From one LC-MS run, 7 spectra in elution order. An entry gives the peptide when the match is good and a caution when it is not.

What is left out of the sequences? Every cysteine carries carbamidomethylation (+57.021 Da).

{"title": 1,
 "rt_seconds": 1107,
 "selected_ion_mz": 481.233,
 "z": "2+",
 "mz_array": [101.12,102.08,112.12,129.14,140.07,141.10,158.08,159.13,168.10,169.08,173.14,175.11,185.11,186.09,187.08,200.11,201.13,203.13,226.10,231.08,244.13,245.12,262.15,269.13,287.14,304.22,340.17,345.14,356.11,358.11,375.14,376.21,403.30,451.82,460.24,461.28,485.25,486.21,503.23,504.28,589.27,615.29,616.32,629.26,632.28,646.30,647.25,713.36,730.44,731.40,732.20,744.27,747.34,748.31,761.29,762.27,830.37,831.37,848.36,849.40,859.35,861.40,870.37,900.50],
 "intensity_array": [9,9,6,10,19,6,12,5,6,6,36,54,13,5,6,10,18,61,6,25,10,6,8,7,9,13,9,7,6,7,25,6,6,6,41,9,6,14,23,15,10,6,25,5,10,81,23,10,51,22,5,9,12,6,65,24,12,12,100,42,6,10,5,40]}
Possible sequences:
- QAEELESR (prob. 80%)
- QAEEELSR (prob. 5%)
The peaks leave doubt about the order of one residue pair.
Fragment annotation under the best match: 175.11 = y1, 616.32 = y5-NH3, 486.21 = y4-H2O, 158.08 = y1-NH3, 200.11 = b2, 101.12 = a1, 744.27 = y6-H2O, 262.15 = y2, 615.29 = y5-H2O

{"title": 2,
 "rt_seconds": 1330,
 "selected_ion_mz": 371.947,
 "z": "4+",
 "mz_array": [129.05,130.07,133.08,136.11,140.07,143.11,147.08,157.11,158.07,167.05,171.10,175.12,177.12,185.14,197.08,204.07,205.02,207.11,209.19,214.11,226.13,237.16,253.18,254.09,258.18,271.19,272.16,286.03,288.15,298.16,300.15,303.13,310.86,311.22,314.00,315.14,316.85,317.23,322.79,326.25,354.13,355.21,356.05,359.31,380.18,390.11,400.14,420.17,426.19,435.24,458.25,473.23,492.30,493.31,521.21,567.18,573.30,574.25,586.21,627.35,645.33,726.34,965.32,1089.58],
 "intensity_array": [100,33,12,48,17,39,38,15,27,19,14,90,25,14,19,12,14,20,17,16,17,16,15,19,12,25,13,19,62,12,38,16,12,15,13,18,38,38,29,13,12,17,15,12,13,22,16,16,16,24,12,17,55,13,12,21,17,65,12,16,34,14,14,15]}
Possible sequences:
- CRQTGRPHGFLR (prob. 99%)
Protein: Small ribosomal subunit protein uS14 (rpsN, P0AG61); Protein positions: 64-75; Organism: Escherichia coli
Fragment annotation: 175.12 = y1, 288.15 = y2, 492.30 = y4, 317.23 = b2, 300.15 = b2-NH3, 158.07 = y1-NH3, 271.19 = y2-NH3, 435.24 = y3, 315.14 = y5(2+), 157.11 = y1-H2O, 726.34 = y6, 493.31 = y4 isotope, 380.18 = b6(2+), 133.08 = a1, 586.21 = b5-NH3

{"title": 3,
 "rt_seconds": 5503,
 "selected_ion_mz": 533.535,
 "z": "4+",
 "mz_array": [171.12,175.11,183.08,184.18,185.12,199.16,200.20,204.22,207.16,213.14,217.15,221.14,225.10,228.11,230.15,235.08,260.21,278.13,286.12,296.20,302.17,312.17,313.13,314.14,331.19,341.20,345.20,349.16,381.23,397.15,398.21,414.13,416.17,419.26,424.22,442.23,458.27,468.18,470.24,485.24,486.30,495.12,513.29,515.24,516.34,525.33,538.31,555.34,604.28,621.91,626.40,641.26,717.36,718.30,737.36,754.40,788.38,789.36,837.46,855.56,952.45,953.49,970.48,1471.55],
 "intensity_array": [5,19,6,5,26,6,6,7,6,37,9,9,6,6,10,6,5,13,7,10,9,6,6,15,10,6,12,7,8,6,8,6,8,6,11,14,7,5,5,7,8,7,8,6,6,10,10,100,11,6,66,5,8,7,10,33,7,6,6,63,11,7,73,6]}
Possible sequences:
- NLLKGGIYLYPSTASHPDGK (prob. 90%)
Protein: Fructose-1,6-bisphosphatase class 1 (fbp, Q8XCF0); Protein positions: 250-269; Organism: Escherichia coli
Fragment annotation: 555.34 = y16(3+) or a6, 952.45 = y18(2+), 737.36 = b14-H2O(2+), 302.17 = y3-NH3, 416.17 = y4, 398.21 = y4-H2O, 204.22 = y2, 235.08 = b4(2+), 228.11 = b2, 200.20 = a2, 341.20 = b3

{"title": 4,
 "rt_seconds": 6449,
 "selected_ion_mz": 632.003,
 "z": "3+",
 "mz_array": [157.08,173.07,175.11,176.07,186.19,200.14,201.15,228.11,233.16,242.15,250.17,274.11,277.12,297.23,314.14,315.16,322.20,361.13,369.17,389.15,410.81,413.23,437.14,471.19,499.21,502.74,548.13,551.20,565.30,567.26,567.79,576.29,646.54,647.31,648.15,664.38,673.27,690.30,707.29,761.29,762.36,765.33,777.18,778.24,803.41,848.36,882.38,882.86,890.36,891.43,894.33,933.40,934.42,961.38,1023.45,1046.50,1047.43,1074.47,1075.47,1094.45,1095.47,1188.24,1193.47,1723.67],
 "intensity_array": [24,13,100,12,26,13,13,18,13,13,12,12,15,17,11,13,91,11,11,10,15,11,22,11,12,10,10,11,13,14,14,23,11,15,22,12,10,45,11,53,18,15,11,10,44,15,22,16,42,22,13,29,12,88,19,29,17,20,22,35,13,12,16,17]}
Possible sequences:
- IGGDRFDEAIINYVRR (prob. 99%)
Protein: Cell shape-determining protein MreB (mreB, P0A9X4); Protein positions: 189-204; Organism: Escherichia coli
Fragment annotation: 175.11 = y1, 961.38 = b9, 761.29 = b7, 690.30 = y5-NH3, 803.41 = y6-NH3, 890.36 = b8, 933.40 = y7 or a9, 157.08 = y1-H2O, 576.29 = y4-NH3, 437.14 = b8-NH3(2+) or b8-H2O(2+), 891.43 = b8 isotope, 1074.47 = b10, 228.11 = b3, 762.36 = b7 isotope, 297.23 = y4(2+), 567.79 = y9(2+), 200.14 = a3, 315.16 = a4, 250.17 = b5(2+), 499.21 = b5, 413.23 = y3-NH3, 707.29 = y5, 471.19 = a5, 314.14 = y2-NH3, 502.74 = y8(2+)

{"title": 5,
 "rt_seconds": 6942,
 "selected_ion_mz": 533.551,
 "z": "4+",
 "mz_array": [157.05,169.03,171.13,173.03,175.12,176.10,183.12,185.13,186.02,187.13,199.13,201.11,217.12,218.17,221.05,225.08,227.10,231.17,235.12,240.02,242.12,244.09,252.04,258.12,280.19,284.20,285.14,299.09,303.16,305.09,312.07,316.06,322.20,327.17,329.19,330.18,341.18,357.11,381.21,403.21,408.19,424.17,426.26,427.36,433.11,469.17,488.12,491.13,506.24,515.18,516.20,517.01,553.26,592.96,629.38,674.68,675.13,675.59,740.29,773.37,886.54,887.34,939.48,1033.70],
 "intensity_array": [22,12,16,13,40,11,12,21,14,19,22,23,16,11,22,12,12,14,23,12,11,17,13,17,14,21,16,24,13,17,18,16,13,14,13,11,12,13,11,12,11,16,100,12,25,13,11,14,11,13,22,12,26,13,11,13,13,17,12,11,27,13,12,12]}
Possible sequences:
- ALGIPTVMGADIQPSVLHRR (prob. 99%)
Protein: Phosphoenolpyruvate-dependent phosphotransferase system (ptsP, P37177); Protein positions: 363-382; Organism: Escherichia coli
Fragment annotation: 175.12 = y1, 553.26 = b6, 157.05 = a2 or y1-H2O, 185.13 = b2, 675.13 = y12(2+), 242.12 = b3

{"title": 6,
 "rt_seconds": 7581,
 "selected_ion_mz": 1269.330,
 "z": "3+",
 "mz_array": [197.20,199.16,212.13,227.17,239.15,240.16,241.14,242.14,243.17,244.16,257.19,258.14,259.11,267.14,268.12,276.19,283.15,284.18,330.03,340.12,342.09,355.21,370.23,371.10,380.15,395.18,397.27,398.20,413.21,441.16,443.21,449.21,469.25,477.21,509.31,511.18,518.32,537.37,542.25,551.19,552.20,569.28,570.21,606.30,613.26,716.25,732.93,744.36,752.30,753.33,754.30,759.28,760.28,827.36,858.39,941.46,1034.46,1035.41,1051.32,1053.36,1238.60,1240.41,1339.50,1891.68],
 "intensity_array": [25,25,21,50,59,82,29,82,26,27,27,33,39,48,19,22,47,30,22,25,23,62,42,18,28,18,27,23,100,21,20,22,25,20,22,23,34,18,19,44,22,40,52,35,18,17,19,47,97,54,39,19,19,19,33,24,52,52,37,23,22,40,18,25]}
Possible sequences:
- GAIQKAEEIVASNPEKYLLLQQFSNPANPEIHEK (prob. 90%)
Protein: Cysteine synthase A (cysK, P0ABK6); Protein positions: 122-155; Organism: Escherichia coli
Fragment annotation: 413.21 = y3, 752.30 = y6, 242.14 = b3, 753.33 = y6 isotope, 1034.46 = y9, 370.23 = b4, 569.28 = b6, 259.11 = y2-NH3, 1051.32 = b29(3+), 258.14 = y2-H2O, 469.25 = y8(2+), 342.09 = a4, 276.19 = y2, 827.36 = b8, 395.18 = y3-H2O

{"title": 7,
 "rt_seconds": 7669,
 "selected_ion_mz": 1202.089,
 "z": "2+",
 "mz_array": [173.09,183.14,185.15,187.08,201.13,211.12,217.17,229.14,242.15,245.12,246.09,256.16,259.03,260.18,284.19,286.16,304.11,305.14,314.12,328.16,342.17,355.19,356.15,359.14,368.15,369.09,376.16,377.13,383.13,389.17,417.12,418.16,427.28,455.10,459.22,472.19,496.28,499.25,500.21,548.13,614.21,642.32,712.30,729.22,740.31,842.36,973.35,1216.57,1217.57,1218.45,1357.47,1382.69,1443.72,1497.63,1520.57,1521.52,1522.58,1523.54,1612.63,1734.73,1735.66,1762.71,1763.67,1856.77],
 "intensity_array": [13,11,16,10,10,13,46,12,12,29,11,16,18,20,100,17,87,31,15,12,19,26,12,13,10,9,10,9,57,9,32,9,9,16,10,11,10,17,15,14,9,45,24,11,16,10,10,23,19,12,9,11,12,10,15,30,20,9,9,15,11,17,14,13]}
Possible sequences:
- DGMLMMIDDNRIDLQPGEVIK (prob. 90%)
Protein: Sulfate adenylyltransferase subunit 2 (cysD, Q8X7X4); Protein positions: 220-240; Organism: Escherichia coli
Fragment annotation: 304.11 = b3, 642.32 = y6, 417.12 = b4, 260.18 = y2, 342.17 = y3-NH3, 286.16 = b3-H2O, 1520.57 = b13, 548.13 = b5, 173.09 = b2, 359.14 = y3, 242.15 = y2-H2O, 389.17 = a4, 418.16 = b4 isotope

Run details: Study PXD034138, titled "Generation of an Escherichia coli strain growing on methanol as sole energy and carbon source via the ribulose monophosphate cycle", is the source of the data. The sample was taken from Escherichia coli. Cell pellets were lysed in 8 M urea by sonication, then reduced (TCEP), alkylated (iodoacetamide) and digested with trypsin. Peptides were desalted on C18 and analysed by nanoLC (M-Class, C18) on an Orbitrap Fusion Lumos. The sample: material: cells. Digestion protease: trypsin. Instrument: Orbitrap Fusion Lumos. MS2 resolution: low (0.5 m/z tolerance).